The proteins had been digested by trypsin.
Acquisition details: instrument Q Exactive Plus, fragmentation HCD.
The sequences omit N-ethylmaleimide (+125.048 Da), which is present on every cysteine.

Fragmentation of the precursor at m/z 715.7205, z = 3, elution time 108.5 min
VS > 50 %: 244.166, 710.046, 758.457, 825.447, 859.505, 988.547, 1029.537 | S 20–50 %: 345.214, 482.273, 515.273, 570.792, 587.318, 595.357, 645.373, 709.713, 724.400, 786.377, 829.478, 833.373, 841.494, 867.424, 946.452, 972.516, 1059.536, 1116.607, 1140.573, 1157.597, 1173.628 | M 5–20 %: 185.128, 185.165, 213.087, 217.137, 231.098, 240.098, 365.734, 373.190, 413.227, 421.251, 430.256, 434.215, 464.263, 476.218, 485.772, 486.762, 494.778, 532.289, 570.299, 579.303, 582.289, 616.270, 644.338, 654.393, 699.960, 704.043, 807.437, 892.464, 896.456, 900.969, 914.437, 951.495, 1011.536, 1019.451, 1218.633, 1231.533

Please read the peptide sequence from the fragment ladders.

Precursor (3+) at m/z 715.7205: neutral mass 2144.140 Da.

The y series is read from the C-terminus and starts from water plus a proton (19.018):
y2 244.166: +225.148 = possibly K + P
y3 345.214: +101.048 = T
y4 482.273: +137.059 = H
y5 595.357: +113.084 = L/I
y6 724.400: +129.043 = E
y7 825.447: +101.047 = T
y8 972.516: +147.069 = F
y9 1029.537: +57.021 = G
y10 1157.597: +128.060 = Q
Spacing between the final y ion and MH+: 987.55 = an unassigned stretch

The b ladder begins at 1.007 (a proton) and is read from the N-terminus:
b(n) 532.289: +531.282 = an unassigned stretch
b(n) 645.373: +113.084 = L/I
b(n) 758.457: +113.084 = L/I
b(n) 859.505: +101.048 = T
b(n) 988.547: +129.042 = E
b(n) 1116.607: +128.060 = Q
b(n) 1173.628: +57.021 = G

Putting the steps together: (531.282 Da)LLTEQGFTELHT(225.148 Da). This is not a full sequence. I and L are not distinguished.

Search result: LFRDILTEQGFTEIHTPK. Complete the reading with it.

531.282 = LFRD (calculated 531.281)
225.148 = PK (calculated 225.148)
The peptide's calculated mass is 2144.127 Da.

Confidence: 0.99
Marked peaks: 244.166 is y2, 345.214 is y3, 482.273 is y4, 595.357 is y5, 724.400 is y6, 825.447 is y7, 413.227 is y7²⁺, 972.516 is y8, 486.762 is y8²⁺, 1029.537 is y9, 515.273 is y9²⁺, 1157.597 is y10, 579.303 is y10²⁺, 807.437 is y14²⁺, 532.289 is b4, 645.373 is b5, 758.457 is b6, 859.505 is b7, 430.256 is b7²⁺, 988.547 is b8, 494.778 is b8²⁺, 1116.607 is b9, 1173.628 is b10, 587.318 is b10²⁺, 900.969 is b15²⁺, 951.495 is b16²⁺, 464.263 is y4-H2O, 1011.536 is y9-H2O, 1140.573 is y10-NH3, 570.299 is y10-H2O²⁺, 570.792 is y10-NH3²⁺, 841.494 is b7-H2O, 421.251 is b7-H2O²⁺, 485.772 is b8-H2O²⁺, 892.464 is b15-NH3²⁺, 709.713 is precursor-H2O³⁺, 710.046 is precursor-NH3³⁺, 213.087 is int TE-H2O, 231.098 is int TE